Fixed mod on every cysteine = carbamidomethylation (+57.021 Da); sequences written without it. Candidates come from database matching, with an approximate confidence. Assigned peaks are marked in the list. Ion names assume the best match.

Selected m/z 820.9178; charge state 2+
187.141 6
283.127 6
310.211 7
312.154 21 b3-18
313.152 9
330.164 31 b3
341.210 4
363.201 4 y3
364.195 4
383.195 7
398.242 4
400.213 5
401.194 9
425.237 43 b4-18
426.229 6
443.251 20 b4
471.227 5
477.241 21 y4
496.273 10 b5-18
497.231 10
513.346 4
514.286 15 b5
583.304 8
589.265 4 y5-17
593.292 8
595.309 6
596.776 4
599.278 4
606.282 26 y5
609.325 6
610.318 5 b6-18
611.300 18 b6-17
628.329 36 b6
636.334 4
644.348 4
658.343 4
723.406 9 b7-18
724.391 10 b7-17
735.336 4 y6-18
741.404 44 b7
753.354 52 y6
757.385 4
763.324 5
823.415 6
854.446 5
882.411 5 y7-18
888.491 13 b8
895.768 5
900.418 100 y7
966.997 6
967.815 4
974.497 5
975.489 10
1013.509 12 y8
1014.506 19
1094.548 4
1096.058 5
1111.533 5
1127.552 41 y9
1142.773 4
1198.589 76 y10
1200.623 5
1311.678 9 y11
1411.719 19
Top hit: DITIANIFFENSTR
Estimated probability: 99%
Elemental formula: C73H113N19O24; Theoretical neutral mass: 1639.8206 Da; Matched intensity: 72%; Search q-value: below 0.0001; Species: Flavobacterium johnsoniae; Neutral mass: 1639.821 Da

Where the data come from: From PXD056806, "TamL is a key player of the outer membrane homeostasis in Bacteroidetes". Species of origin: Flavobacterium johnsoniae. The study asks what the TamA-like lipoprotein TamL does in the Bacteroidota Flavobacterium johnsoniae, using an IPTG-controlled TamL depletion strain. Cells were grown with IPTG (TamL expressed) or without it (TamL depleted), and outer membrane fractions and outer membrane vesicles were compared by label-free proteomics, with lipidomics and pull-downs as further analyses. The peptides come from proteins digested with trypsin. The instrument was timsTOF Pro.